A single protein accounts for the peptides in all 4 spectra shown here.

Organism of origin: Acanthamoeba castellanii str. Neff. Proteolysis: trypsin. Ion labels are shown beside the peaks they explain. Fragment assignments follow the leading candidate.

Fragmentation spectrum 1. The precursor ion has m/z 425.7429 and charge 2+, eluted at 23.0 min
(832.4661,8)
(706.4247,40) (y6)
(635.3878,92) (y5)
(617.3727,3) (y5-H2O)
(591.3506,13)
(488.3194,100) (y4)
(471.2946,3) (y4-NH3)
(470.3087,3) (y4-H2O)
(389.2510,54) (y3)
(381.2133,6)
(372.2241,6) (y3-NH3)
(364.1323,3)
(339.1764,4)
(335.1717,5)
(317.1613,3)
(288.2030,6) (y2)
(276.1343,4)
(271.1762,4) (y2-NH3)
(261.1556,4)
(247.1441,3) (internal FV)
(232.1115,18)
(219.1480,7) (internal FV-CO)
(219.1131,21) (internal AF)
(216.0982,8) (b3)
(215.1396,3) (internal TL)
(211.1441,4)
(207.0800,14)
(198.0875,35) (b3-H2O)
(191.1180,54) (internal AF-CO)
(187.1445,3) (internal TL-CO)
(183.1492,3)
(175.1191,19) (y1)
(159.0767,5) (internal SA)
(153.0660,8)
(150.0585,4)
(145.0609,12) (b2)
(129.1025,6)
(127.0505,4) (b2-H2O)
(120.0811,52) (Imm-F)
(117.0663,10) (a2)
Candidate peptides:
1) GSAFVTLR, secure

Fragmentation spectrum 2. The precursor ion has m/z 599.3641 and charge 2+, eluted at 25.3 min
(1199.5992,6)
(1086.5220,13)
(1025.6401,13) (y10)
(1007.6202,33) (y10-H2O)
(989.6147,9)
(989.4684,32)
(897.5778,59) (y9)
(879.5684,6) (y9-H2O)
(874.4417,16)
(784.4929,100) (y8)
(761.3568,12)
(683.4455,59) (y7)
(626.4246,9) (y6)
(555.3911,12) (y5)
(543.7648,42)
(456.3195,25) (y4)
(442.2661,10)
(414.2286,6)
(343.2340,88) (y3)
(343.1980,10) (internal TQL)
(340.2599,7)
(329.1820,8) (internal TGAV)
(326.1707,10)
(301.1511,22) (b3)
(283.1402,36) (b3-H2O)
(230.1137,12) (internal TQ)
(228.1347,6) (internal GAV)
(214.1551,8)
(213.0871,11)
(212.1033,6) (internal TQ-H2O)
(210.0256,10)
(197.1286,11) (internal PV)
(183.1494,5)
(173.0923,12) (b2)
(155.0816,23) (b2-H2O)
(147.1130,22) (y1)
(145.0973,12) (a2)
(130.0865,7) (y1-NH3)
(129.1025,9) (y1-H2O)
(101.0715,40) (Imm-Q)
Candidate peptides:
1) ATQLTGAVLPVK, secure
Probable second peptide in the scan: LPDLNEQGWK, charge 2, m/z 600.31; its peaks: b3 326.1707, y6 761.3568, y7 874.4417, y8 989.4684, y9 1086.5220

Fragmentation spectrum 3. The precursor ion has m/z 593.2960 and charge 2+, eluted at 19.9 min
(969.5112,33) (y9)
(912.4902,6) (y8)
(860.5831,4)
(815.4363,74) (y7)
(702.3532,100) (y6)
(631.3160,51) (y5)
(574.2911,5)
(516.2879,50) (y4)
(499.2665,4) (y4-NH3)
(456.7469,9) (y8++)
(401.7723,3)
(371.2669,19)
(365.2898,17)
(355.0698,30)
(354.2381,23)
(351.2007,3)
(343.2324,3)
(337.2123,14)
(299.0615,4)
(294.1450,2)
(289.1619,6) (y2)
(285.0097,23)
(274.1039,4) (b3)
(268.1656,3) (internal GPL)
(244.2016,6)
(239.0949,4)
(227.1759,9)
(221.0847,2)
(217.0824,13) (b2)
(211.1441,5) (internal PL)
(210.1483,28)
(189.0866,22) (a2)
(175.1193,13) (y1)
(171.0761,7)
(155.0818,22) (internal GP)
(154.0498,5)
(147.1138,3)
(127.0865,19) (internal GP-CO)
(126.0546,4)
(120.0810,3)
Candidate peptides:
1) SEGPLADNINR, secure

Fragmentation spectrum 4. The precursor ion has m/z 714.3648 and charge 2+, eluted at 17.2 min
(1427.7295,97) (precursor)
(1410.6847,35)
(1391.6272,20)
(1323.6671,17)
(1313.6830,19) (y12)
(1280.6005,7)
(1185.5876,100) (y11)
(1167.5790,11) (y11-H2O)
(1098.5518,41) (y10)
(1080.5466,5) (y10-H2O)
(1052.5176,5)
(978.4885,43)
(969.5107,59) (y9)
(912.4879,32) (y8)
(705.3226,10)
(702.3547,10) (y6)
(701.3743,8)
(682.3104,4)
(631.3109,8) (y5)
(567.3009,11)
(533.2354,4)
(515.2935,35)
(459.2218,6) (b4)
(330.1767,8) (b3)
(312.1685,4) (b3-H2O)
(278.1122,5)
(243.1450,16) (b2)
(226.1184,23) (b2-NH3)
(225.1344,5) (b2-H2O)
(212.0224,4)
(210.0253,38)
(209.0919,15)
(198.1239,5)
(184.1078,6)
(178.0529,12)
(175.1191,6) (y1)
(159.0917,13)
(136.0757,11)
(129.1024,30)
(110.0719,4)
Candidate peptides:
1) NKSEGPLADNINR, secure

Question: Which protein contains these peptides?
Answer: 60S ribosomal protein L13 (ACA1_059460, L8GVI2).

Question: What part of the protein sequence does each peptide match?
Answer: NKSEGPLADNINR (103-115), SEGPLADNINR (105-115), ATQLTGAVLPVK (150-161), GSAFVTLR (178-185).

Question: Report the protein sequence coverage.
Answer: That is 33 of 214 residues, so 15%.